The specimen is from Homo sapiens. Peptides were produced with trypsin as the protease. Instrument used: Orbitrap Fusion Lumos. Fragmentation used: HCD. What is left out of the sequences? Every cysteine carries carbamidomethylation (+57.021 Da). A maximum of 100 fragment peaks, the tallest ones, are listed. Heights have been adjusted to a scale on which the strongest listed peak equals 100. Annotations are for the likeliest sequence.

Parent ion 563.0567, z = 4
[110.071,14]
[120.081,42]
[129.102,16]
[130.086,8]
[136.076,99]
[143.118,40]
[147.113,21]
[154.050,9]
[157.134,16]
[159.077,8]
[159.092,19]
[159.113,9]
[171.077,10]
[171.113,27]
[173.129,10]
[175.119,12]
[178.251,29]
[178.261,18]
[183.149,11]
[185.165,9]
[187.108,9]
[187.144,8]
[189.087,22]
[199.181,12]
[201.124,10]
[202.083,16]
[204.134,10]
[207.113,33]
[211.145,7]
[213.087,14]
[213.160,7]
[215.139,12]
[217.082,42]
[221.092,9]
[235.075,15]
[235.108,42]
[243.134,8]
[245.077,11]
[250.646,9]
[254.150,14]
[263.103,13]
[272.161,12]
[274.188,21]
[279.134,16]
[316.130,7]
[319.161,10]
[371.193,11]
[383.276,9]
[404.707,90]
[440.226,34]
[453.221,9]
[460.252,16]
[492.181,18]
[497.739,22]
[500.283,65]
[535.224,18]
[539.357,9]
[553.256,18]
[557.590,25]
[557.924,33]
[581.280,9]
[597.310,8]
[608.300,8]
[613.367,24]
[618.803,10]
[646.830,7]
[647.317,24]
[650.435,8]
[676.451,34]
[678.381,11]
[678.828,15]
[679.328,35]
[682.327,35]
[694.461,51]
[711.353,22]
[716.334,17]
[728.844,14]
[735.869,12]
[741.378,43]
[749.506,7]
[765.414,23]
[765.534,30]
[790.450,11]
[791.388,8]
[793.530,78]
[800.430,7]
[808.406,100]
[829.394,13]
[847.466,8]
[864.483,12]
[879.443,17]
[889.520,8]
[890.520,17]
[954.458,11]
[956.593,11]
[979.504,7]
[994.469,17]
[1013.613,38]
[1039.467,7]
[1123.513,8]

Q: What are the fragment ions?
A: Imm-H 110.071; Imm-Y 136.076; y1+ 175.119; a2+ 199.181; y2+ 274.188; b3+ 383.276; y8++ 404.707; y9++ 440.226; y4+ 460.252; y10++ 497.739; internal-PGGHGE 535.224; y11-H2O++ 553.256; y5+ 597.310; y12++ 618.803; y13++ 647.317; b6-H2O+ 676.451; b6+ 694.461; y7+ 711.353; y14++ 728.844; a7+ 765.534; b7+ 793.530; y8+ 808.406; y9+ 879.443; b8+ 956.593; b19-H2O++ 979.504; y10+ 994.469; b9+ 1013.613; y11+ 1123.513

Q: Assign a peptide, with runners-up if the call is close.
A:
- IIRPLTVYGLEDAPGGHGEVR - 0.99